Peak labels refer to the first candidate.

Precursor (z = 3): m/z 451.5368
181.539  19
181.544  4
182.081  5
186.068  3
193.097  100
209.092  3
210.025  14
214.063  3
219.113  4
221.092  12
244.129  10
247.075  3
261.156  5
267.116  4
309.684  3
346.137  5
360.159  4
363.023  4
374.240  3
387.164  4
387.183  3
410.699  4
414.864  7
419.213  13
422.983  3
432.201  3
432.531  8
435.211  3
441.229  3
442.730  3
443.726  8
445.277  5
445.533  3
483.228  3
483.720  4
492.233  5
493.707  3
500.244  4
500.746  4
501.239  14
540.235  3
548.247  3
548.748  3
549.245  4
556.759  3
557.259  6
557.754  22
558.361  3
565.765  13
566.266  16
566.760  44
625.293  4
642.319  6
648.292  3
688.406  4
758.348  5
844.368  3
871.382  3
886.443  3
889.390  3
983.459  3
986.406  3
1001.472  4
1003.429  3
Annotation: -
Hits: unknown
Observed mass: 1351.589 Da

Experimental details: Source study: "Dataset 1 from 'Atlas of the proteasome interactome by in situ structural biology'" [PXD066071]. The sample was prepared from Homo sapiens. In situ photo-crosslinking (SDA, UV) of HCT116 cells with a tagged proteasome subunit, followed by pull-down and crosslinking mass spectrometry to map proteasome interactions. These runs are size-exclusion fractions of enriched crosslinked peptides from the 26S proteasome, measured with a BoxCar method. The sample: treatment: in situ SDA crosslinking with UV; fraction: SEC fraction 10. Digest: trypsin. Instrument = Orbitrap Eclipse.